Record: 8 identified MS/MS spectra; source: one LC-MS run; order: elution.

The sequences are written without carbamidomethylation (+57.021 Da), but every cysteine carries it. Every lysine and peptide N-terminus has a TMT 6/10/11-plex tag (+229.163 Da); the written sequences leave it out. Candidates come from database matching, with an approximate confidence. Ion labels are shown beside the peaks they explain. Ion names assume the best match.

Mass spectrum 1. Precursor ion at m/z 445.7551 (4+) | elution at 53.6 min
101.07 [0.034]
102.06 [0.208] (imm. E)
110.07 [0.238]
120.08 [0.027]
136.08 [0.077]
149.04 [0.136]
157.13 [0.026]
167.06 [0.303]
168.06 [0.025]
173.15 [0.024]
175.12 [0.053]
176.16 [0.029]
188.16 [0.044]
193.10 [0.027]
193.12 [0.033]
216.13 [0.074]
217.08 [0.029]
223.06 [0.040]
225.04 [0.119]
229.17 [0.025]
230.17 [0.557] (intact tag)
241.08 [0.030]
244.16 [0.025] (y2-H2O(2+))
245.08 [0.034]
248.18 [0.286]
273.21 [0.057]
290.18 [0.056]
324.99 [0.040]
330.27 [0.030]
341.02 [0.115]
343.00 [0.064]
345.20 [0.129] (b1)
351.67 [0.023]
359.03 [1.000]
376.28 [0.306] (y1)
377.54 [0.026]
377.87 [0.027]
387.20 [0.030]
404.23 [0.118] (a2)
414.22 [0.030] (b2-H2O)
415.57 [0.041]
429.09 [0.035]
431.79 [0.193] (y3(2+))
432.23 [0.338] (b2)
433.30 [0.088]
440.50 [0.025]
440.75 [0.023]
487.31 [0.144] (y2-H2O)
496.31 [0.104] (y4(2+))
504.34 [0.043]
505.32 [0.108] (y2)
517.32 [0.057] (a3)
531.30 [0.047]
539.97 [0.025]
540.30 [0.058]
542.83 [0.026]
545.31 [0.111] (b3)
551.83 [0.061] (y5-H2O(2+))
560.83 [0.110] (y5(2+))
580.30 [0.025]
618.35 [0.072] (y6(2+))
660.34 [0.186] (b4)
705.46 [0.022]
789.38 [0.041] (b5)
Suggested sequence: DSLDEEKEK (confidence 0.99)

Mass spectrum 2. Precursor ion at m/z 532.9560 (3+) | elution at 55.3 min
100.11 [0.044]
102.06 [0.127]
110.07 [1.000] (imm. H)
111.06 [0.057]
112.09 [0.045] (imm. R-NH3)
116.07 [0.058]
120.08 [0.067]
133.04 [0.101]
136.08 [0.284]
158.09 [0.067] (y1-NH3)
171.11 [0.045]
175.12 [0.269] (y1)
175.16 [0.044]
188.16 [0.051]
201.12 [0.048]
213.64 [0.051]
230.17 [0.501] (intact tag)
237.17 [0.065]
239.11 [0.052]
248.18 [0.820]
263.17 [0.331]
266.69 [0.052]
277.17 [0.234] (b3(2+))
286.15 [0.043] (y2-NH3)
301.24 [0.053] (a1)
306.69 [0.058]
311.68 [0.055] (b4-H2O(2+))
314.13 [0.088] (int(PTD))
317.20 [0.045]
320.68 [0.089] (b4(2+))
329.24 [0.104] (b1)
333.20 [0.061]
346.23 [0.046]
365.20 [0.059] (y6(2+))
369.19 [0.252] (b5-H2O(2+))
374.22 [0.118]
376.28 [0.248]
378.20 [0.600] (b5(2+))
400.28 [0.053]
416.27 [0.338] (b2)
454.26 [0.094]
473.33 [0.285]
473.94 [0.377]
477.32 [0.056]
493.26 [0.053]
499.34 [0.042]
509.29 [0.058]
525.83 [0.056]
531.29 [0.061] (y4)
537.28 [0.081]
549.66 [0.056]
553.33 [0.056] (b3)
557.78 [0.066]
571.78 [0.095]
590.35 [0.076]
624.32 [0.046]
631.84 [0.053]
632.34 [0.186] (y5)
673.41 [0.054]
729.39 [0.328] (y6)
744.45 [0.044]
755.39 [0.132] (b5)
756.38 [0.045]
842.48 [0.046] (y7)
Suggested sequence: VSHSDLPTDIQR (confidence 0.99)

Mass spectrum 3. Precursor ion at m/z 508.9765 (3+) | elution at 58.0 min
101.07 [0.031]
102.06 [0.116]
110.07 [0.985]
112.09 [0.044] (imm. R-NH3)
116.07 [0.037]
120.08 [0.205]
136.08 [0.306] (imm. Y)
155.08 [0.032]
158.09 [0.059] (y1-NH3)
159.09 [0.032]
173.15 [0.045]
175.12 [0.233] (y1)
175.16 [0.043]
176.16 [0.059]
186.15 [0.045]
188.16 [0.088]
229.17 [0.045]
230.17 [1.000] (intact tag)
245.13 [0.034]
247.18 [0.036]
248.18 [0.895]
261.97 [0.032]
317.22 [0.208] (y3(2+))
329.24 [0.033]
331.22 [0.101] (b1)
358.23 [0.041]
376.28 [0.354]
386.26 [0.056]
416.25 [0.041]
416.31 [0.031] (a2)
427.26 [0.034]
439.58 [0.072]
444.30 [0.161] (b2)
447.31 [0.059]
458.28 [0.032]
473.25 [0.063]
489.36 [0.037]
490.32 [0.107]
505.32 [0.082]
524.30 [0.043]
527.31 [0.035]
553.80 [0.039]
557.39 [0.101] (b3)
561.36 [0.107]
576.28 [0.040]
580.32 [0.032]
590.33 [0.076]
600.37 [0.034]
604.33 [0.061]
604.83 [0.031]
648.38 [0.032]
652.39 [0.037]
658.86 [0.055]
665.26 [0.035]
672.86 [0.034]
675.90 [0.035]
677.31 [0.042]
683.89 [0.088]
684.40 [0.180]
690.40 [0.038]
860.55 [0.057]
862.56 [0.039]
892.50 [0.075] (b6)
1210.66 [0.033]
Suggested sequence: TLIYGDTKR (confidence 0.98)

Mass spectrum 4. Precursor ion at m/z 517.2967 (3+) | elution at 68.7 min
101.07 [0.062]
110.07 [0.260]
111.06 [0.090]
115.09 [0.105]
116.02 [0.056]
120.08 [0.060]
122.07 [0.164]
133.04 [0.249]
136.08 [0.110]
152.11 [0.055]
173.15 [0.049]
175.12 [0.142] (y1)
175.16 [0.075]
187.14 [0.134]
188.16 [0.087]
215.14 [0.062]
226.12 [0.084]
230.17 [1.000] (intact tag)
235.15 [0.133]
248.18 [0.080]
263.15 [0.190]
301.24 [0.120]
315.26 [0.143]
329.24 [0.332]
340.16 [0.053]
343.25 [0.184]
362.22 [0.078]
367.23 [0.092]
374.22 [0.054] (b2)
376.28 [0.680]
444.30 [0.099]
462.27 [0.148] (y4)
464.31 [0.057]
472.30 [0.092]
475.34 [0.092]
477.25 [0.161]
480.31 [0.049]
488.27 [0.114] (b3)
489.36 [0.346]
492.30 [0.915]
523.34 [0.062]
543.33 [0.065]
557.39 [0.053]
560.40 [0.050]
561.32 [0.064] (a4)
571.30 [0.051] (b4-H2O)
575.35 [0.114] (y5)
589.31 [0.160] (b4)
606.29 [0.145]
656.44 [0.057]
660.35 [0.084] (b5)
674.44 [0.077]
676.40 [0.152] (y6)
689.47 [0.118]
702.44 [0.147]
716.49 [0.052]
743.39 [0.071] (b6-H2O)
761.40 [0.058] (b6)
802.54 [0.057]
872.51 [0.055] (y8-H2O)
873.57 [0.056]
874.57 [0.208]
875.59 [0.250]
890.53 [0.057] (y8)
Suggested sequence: SGNTATLTISSLR (confidence 0.90)

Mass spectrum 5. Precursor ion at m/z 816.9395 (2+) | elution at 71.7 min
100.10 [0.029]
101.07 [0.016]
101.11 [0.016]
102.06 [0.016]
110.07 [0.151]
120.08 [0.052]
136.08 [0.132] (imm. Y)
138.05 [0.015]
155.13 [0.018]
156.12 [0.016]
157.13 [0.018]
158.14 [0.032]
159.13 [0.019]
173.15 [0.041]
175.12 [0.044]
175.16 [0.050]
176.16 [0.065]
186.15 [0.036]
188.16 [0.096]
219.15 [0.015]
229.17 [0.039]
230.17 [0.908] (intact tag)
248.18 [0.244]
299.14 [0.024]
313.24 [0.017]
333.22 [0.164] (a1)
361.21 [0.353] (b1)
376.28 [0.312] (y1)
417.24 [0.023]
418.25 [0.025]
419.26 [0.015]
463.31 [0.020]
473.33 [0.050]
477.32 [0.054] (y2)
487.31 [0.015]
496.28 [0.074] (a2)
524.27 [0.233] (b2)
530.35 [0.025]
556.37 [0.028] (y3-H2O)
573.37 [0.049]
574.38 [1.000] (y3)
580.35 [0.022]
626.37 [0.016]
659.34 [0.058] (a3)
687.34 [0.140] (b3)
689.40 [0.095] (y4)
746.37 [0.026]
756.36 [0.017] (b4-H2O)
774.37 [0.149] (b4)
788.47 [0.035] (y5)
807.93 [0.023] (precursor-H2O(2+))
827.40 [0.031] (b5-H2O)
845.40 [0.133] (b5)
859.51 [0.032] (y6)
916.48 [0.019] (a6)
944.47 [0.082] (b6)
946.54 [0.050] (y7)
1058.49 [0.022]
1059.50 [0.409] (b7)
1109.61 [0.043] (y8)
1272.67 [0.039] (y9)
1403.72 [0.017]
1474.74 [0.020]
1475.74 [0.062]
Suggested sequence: MYYSAVDPTK (confidence 0.99)

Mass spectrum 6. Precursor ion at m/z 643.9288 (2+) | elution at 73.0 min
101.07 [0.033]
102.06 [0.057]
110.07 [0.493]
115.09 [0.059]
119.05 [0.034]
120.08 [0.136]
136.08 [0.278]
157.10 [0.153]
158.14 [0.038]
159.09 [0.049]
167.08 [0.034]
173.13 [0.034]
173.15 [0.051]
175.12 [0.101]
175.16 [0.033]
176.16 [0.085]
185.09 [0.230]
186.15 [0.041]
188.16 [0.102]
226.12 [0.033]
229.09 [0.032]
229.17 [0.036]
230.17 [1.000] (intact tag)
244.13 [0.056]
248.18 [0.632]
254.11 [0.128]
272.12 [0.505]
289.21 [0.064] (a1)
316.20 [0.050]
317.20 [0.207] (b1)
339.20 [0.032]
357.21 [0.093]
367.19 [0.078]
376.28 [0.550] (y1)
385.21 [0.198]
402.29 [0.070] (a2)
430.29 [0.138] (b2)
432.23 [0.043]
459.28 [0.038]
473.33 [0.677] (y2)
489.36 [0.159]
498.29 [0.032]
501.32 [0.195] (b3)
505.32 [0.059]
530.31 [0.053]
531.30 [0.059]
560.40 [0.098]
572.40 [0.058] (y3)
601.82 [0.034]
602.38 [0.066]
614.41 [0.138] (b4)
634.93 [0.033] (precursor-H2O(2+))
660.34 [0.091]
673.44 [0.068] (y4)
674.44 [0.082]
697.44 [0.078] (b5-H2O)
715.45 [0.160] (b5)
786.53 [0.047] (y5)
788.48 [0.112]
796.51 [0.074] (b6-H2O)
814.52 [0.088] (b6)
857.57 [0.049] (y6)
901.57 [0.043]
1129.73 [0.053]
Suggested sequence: SIALTVPK (confidence 0.99)

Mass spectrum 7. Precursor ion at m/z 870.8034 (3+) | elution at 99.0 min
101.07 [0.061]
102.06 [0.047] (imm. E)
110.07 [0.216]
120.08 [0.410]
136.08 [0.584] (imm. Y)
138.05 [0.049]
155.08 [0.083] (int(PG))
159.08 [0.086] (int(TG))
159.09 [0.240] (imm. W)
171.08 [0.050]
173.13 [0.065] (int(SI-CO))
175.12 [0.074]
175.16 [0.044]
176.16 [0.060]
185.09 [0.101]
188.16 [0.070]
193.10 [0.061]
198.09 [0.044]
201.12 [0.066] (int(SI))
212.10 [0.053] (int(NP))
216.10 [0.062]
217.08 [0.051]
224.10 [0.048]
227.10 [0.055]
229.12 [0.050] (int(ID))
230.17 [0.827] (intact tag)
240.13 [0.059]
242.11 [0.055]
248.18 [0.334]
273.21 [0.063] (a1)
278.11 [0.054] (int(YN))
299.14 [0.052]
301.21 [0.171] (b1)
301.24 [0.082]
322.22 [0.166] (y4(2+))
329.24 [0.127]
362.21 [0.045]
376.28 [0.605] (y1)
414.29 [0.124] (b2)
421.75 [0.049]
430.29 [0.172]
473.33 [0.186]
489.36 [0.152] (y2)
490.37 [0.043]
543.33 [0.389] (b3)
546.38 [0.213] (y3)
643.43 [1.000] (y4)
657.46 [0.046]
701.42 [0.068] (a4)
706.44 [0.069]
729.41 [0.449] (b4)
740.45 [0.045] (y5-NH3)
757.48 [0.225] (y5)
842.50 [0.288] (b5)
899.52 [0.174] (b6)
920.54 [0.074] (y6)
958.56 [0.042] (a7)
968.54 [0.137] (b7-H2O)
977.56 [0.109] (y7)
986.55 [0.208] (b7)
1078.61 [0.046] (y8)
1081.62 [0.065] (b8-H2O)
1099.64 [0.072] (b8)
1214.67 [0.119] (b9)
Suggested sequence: ALEWLGSIDSSGSTGYNPGLK (confidence 0.90)

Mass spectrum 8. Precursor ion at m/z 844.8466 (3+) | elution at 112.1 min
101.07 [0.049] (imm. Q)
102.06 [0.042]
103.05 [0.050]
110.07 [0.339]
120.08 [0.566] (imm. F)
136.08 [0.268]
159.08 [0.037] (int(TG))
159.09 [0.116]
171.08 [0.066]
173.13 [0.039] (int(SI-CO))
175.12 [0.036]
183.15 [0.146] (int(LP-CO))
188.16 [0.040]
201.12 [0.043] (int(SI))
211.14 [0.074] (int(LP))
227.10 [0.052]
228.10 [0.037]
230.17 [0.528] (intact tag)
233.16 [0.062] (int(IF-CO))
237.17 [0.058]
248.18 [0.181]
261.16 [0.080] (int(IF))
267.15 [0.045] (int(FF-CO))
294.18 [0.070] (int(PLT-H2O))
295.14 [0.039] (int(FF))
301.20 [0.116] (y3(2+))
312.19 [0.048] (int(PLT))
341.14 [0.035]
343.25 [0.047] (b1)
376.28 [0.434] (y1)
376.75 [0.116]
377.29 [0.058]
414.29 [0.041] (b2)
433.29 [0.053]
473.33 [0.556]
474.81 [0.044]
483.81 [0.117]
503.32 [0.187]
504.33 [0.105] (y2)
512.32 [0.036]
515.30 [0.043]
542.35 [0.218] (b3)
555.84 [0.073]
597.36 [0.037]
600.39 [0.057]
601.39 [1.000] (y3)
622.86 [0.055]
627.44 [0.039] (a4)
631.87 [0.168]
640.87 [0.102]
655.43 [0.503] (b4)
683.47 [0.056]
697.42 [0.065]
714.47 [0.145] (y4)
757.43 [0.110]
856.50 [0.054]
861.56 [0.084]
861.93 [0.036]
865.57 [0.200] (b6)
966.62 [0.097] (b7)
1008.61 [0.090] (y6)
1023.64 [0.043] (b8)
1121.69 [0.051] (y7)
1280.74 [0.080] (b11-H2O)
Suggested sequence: IAQLPLTGSTSIIFFLPQK (confidence 0.99)

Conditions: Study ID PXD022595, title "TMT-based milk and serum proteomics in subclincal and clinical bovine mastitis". This sample is of Bos taurus origin. Naturally occurring bovine mastitis was studied by quantifying milk and serum proteome changes in healthy cows, cows with subclinical mastitis and cows with clinical mastitis. Samples from individual cows were TMT sixplex labelled together with a pooled internal standard and analysed by shotgun LC-MS/MS; these runs are the serum sets. Cleaved with trypsin. The measurements were made on Q Exactive.